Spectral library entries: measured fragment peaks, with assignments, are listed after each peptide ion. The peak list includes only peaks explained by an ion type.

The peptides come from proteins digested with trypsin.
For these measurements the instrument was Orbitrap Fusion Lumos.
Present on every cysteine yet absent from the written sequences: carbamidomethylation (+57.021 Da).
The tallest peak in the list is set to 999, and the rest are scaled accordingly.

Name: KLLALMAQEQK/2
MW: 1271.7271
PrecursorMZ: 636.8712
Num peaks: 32
101.071 45 immonium Q
101.107 87 a1
129.102 999 y1-H2O
130.085 84 y1-NH3
147.112 170 y1
214.189 53 a2
224.175 69 b2-H2O
225.160 75 b2-NH3
227.175 45 int LL
242.186 133 b2
245.130 48 int LM
257.161 84 y2-H2O
258.144 99 y2-NH3
275.171 82 y2
298.211 95 int LLA
331.143 57 int MAQ
337.260 117 b3-H2O
355.272 76 b3
386.205 84 y3-H2O
404.211 83 y3
426.304 95 b4
515.252 80 y4-NH3
532.270 106 y4
539.392 171 b5
603.309 175 y5
670.431 77 b6
734.345 383 y6
847.431 437 y7
918.468 578 y8
998.575 74 b9
1031.550 726 y9
1144.635 300 y10
ID confidence: near certain, 99%

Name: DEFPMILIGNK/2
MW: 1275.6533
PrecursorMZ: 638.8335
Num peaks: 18
120.080 344 immonium F
129.102 54 y1-H2O
147.112 26 y1
201.104 75 int PM-CO
217.081 368 a2
229.100 123 int PM
245.076 525 b2
318.177 134 y3
342.183 184 int PMI
431.261 165 y4
455.268 206 int PMIL
516.804 35 y9++
544.346 128 y5
568.350 57 int PMILI
657.427 178 y6
788.466 110 y7
885.517 999 y8
1032.587 82 y9
ID confidence: near certain, 99%

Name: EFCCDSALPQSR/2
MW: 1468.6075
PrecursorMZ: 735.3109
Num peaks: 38
120.081 30 immonium F
133.043 243 immonium C(cam)
175.119 48 y1
226.118 35 int PQ
245.123 11 y2-NH3
249.123 145 a2
259.108 68 b2-H2O
262.151 45 y2
276.063 22 int CD
277.118 31 b2
293.072 13 int CC-CO
308.104 20 int FC
321.068 44 int CC
345.085 70 int CDS-H2O
363.095 25 int CDS
373.182 13 y3-NH3
390.210 29 y3
419.137 206 b3-H2O
436.093 94 int CCD
437.150 28 b3
469.252 17 y4-H2O
470.235 119 y4-NH3
487.261 999 y4
523.125 28 int CCDS
579.166 16 b4-H2O
597.253 10 y10++
600.345 214 y5
671.383 156 y6
758.414 323 y7
781.225 16 b6-H2O
855.428 19 y8-H2O
856.413 15 y8-NH3
873.441 309 y8
1015.457 13 y9-H2O
1016.448 18 y9-NH3
1033.467 370 y9
1175.492 29 y10-H2O
1193.497 160 y10
ID confidence: near certain, 99%